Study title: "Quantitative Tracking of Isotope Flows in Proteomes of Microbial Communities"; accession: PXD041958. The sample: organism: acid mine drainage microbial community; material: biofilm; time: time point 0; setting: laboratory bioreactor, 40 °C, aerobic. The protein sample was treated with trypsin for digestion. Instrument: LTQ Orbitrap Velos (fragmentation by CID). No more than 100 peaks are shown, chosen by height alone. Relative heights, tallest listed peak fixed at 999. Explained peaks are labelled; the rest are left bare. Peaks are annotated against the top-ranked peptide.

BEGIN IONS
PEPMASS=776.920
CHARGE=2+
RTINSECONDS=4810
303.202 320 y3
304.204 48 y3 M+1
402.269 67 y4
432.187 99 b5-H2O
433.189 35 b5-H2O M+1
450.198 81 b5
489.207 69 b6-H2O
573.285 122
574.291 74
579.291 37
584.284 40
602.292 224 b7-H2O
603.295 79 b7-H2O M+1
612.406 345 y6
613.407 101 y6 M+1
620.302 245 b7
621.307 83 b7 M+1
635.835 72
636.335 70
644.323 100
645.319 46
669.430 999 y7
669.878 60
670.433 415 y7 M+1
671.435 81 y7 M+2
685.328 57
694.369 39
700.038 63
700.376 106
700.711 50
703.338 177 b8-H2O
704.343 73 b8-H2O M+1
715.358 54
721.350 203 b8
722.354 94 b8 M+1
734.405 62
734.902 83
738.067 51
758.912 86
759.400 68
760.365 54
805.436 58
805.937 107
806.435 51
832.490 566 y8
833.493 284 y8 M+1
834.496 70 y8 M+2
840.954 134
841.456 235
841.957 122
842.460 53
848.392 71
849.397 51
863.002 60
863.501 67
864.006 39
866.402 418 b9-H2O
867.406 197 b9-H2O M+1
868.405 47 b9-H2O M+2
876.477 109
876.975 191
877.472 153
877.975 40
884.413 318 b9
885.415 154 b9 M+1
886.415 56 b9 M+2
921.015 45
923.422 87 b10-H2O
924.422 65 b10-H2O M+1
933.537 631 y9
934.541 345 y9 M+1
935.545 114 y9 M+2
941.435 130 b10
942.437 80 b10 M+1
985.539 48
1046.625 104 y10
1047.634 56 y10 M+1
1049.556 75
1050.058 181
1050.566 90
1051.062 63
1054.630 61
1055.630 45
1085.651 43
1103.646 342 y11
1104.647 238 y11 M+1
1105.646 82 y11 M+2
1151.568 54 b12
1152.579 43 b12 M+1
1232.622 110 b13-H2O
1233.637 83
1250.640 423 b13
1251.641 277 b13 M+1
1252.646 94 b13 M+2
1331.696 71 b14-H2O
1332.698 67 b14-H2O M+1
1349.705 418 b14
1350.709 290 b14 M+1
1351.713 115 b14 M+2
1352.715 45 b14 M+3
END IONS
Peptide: SGASFGLTYGPLVVGK [0.99]
Mods: none
Calculated mass: 1551.8297 Da
Share of listed intensity explained: 74%
Cleavages seen: 9 of 15
Measured neutral mass: 1551.825 Da